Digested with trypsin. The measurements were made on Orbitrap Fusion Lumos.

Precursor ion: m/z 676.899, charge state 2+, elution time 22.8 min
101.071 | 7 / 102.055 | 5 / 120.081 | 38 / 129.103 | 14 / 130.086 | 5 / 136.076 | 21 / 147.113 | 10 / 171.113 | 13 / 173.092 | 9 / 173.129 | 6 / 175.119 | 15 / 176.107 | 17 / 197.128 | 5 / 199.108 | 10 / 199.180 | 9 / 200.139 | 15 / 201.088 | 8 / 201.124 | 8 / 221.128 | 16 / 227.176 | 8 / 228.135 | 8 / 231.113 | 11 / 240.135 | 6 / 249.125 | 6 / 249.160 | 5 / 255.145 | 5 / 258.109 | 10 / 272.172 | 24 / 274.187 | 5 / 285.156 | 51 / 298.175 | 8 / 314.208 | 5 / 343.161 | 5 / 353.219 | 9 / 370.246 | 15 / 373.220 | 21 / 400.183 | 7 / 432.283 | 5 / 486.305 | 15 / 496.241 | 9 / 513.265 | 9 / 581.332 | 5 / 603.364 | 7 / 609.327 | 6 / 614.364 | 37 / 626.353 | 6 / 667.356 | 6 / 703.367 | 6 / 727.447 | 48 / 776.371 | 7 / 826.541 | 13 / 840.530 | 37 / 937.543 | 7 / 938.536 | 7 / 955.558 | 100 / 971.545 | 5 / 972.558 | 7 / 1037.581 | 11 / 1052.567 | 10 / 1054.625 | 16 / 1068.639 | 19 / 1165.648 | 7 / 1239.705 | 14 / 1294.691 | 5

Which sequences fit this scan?
LGNIDLLQLTPR
Conf.: firm, 99%

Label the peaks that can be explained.
101.071: Imm-Q
171.113: b_2
175.119: y_1
199.108: internal TP
199.180: internal LL-CO
200.139: internal NI-CO
227.176: internal LL
228.135: internal NI
255.145: y_2-NH3
272.172: y_2
285.156: b_3
343.161: internal NID
373.220: y_3
400.183: internal GNID
486.305: y_4
496.241: b_5-NH3
513.265: b_5
609.327: b_6-NH3
614.364: y_5
626.353: b_6
727.447: y_6
840.530: y_7
937.543: y_8-H2O
938.536: y_8-NH3
955.558: y_8
1068.639: y_9
1239.705: y_11

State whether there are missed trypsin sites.
Count: 0.

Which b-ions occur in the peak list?
b2, b3, b5 and b6.